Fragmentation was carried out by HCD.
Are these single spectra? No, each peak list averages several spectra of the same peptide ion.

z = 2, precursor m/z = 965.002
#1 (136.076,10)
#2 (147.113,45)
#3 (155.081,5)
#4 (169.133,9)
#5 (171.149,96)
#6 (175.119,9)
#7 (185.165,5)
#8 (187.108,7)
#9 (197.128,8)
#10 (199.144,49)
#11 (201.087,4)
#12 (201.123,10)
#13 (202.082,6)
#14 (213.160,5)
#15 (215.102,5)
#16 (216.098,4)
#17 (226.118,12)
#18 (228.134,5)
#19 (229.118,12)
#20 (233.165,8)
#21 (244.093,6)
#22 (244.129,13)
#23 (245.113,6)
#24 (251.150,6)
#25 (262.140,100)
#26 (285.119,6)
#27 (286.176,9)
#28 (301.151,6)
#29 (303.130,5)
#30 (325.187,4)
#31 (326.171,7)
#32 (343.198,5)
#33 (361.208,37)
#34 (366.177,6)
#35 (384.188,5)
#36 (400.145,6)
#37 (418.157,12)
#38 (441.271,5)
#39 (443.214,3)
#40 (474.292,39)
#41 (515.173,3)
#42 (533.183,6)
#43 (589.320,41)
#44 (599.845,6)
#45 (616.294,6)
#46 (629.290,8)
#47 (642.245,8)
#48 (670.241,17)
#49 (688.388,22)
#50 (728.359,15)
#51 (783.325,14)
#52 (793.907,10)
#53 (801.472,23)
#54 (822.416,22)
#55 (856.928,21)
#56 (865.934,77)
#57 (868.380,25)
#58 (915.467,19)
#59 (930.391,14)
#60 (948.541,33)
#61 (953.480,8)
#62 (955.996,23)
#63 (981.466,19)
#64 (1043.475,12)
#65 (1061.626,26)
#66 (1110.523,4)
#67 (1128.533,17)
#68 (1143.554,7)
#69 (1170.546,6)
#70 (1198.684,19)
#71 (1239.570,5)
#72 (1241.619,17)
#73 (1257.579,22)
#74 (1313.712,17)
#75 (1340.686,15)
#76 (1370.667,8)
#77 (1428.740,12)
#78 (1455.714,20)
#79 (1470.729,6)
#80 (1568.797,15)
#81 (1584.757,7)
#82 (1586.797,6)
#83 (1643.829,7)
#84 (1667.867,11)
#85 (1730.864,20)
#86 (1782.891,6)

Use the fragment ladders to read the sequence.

The precursor appears at m/z 965.002 with charge 2+; its neutral mass is 1927.989 Da.

y series from the C-terminal end, starting value H2O + H+ (19.018):
y1 147.113: +128.095 = K
y2 262.140: +115.027 = D
y3 361.208: +99.068 = V
y4 474.292: +113.084 = L/I
y5 589.320: +115.028 = D
y6 688.388: +99.068 = V
y7 801.472: +113.084 = L/I
y8 948.541: +147.069 = F
y9 1061.626: +113.085 = L/I
y10 1198.684: +137.058 = H
y11 1313.712: +115.028 = a gap consistent with D
y12 1428.740: +115.028 = D
y14 1586.797: +158.057 = a gap, perhaps A + S, or G + T
y15 1643.829: +57.032 = G
y16 1730.864: +87.035 = S
Between the last y ion and the whole peptide (MH+): 198.13 = a gap consistent with V + V

b series (read from the N-terminus; start 1.007, a proton):
b2 199.144: +198.137 = a gap consistent with V + V
b3 286.176: +87.032 = S
b4 343.198: +57.022 = G
b(n) 616.294: +273.096 = a gap, perhaps S + W
b(n) 868.380: +252.086 = a gap, perhaps D + H
b(n) 981.466: +113.086 = L/I
b(n) 1128.533: +147.067 = F
b(n) 1241.619: +113.086 = L/I
b(n) 1340.686: +99.067 = V
b(n) 1455.714: +115.028 = D
b(n) 1568.797: +113.083 = L/I
b(n) 1667.867: +99.070 = V
b(n) 1782.891: +115.024 = D
Whole peptide (MH+, less water) minus the last b ion: 128.10 = K

Combined: [gap 198.137]SG[gap 158.057]D[gap 115.028]HLFLVDLVDK. These steps give only the mass of each gap. Read L as L or I.

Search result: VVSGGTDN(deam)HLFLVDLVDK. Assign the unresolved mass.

VV accounts for the 198.137 gap (calc. 198.137).
GT accounts for the 158.057 gap (calc. 158.069).
N(deam) accounts for the 115.028 gap (calc. 115.027).
Whole peptide: calculated 1927.989 Da, measured 1927.989.

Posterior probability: 99%
Matched peaks:
ion	m/z
y2	262.140
a2	171.149
y16^2	865.934
b2	199.144
y1	147.113
y5	589.320
y4	474.292
y3	361.208
y8	948.541
y9	1061.626
b9	868.380
y7	801.472
parent-H2O^2	955.996
y15^2	822.416
y6	688.388
y16-H2O^2	856.928
b14	1455.714
y16	1730.864
b10	981.466
y17^2	915.467
y10	1198.684
b11	1128.533
y11	1313.712
b12	1241.619
b13	1340.686
b15	1568.797
b14^2	728.359
y2-H2O	244.129
y12	1428.740
DL internal	229.118
b16	1667.867
y14^2	793.907
DL-CO internal	201.123
b3	286.176
a10	953.480
y15	1643.829
VS internal	187.108
HL internal	251.150
b17	1782.891
b7	616.294
y14	1586.797
VSGG internal	301.151
y10^2	599.845
SGG internal	202.082
N(deam)HL internal	366.177
y2-NH3	245.113
LV-CO internal	185.165
LV internal	213.160
VD internal	215.102
SGGT internal	303.130
b4	343.198
LVDL internal	441.271
b11-H2O	1110.523
b4-H2O	325.187
GGT internal	216.098
DLVD internal	443.214